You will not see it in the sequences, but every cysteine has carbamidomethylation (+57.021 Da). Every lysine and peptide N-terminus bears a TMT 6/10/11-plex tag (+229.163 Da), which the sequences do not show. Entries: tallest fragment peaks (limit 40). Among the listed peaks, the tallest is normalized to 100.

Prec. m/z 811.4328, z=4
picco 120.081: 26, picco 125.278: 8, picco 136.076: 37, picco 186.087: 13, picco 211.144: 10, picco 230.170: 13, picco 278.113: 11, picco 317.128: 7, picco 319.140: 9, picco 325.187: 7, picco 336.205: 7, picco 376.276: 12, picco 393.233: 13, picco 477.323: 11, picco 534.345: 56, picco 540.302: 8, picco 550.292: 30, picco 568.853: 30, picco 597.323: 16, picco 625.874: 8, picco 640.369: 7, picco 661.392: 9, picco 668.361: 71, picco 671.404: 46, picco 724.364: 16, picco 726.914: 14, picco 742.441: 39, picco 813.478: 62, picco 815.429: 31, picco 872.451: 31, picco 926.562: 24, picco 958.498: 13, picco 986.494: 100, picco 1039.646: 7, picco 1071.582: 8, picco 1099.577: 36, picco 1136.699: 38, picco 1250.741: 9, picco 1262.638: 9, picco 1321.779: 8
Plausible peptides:
1. YFGAFGNLYNAETIMANPLIAAHGTK | high
Modifications: only the fixed ones | Elemental formula: C144[13C]8H230N34[15N]2O40S | Precursor error: +0.6 ppm | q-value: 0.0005 | Precursor neutral mass: 3241.702 Da | Order taken from the database: N10-I14
Explained peaks: 986.49 (b7), 668.36 (b4), 813.48 (y6), 534.35 (y3), 671.40 (y4), 742.44 (y5), 1136.70 (y9), 136.08 (imm(Y)), 1099.58 (b8), 872.45 (b6), 815.43 (b5), 568.85 (y9^2), 120.08 (imm(F)), 926.56 (y7), 597.32 (b3), 726.91 (y12^2), 230.17 (cleaved tag), 393.23 (b1), 186.09 (int. NA), 958.50 (a7), 376.28 (y1), 477.32 (y2), 278.11 (int. YN), 211.14 (int. PL), 319.14 (int. FGN), 1262.64 (b9), 661.39 (y11^2), 1250.74 (y10), 540.30 (b2), 1071.58 (a8), 1321.78 (y11), 625.87 (y10^2), 317.13 (int. MAN), 640.37 (a4), 325.19 (int. NPL), 336.21 (y4^2), 1039.65 (y8)

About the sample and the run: Taxonomy: Gadus morhua. Experimental condition: material: liver. The protease used was trypsin. Instrument = Q Exactive; fragmentation = HCD.